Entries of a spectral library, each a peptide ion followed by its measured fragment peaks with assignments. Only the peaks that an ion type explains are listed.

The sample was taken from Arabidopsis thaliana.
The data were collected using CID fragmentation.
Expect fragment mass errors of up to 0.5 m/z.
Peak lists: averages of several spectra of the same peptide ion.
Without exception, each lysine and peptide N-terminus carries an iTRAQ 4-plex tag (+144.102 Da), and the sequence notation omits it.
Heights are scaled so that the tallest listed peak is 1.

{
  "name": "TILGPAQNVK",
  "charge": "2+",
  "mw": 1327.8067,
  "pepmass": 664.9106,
  "mz": [331.37,359.30,444.39,511.34,632.50,656.13,697.52,698.49,703.47,783.61,800.51,801.48,840.54,857.52,858.50,970.60,971.61,1038.61,1039.57,1083.67,1084.63],
  "I": [0.026,0.222,0.131,0.011,0.081,0.542,0.037,0.013,0.027,0.025,0.686,0.215,0.031,1.000,0.363,0.303,0.140,0.132,0.055,0.117,0.067],
  "label": ["a2","b2","a3","b4-18","y4","p-18^2","b6","b6+i","y5","y6-17","y6","y6+i","y7-17","y7","y7+i","y8","y8+i","b9","b9+i","y9","y9+i"]
}
Assignment confidence: 99%

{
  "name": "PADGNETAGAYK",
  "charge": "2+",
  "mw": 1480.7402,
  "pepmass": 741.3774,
  "mz": [285.30,291.23,428.23,454.25,485.20,525.29,526.36,728.40,729.26,732.23,754.46,755.49,811.43,829.39,830.47,900.41,997.57,998.52,1000.45,1028.44,1029.47,1037.44,1038.48,1054.48,1055.49,1151.60,1191.50,1192.51,1240.53],
  "I": [0.029,0.114,0.700,0.201,0.018,0.049,0.017,0.148,0.031,0.489,0.149,0.055,0.026,0.060,0.014,0.083,0.025,0.010,0.030,0.187,0.069,0.050,0.012,1.000,0.399,0.026,0.133,0.072,0.030],
  "label": ["a2","y1","b3","y2","b4","y3","y3+i","b6","b6+i","p-18^2","y6","y6+i","b7-18","b7","b7+i","b8","y8","y8+i","a10","b10","b10+i","y9-17","y9-17+i","y9","y9+i","y10-18","b11","b11+i","y11"]
}
Assignment confidence: 99%